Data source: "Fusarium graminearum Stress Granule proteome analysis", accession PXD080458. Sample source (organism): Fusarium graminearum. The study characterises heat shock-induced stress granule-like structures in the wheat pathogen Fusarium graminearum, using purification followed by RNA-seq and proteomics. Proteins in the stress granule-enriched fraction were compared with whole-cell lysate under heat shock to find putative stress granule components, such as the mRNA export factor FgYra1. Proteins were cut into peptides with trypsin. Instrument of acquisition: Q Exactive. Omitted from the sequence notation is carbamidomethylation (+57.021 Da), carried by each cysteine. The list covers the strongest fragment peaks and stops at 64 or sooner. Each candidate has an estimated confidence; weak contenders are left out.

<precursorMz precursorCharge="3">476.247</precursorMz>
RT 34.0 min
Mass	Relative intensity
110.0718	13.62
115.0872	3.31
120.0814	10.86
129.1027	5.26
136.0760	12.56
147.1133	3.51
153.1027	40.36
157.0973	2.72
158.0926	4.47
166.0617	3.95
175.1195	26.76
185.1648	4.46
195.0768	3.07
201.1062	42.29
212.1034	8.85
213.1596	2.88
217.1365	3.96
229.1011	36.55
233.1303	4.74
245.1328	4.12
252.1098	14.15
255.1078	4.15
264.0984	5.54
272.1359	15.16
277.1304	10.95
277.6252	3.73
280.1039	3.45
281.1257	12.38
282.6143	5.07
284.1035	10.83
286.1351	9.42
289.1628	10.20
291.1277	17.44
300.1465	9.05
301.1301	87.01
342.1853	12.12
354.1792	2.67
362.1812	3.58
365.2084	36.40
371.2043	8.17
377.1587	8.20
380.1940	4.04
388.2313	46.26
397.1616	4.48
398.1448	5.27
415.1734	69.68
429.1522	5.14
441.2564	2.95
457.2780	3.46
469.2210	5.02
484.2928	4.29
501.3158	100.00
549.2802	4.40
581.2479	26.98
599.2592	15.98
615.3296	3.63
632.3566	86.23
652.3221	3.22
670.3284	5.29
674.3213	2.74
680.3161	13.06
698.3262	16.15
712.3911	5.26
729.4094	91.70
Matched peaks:
110.0718 H immonium
136.0760 Y immonium
158.0926 y1-NH3
175.1195 y1
185.1648 int IV-CO
201.1062 int PM-CO
212.1034 int NP
213.1596 int IV
217.1365 int MI-CO
229.1011 int PM
245.1328 int MI
252.1098 int HN
272.1359 y2-NH3
289.1628 y2
291.1277 b5-H2O 2+
301.1301 b2
342.1853 int PMI
365.2084 y6 2+
371.2043 y3-NH3
388.2313 y3
397.1616 b3-H2O
398.1448 b3-NH3
415.1734 b3
441.2564 int VPMI
484.2928 y4-NH3
501.3158 y4
581.2479 b5-H2O
599.2592 b5
615.3296 y5-NH3
632.3566 y5
670.3284 a6
680.3161 b6-H2O
698.3262 b6
729.4094 y6
Shortlist:
1. YHNPSVPMIVNR	99%
Modified residues: none
Chemical formula: C63H99N19O17S
Explained intensity: 81%
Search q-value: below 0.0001
Observed mass: 1425.719 Da
Order not fixed by the main ion series: Y1-H2, P4-S5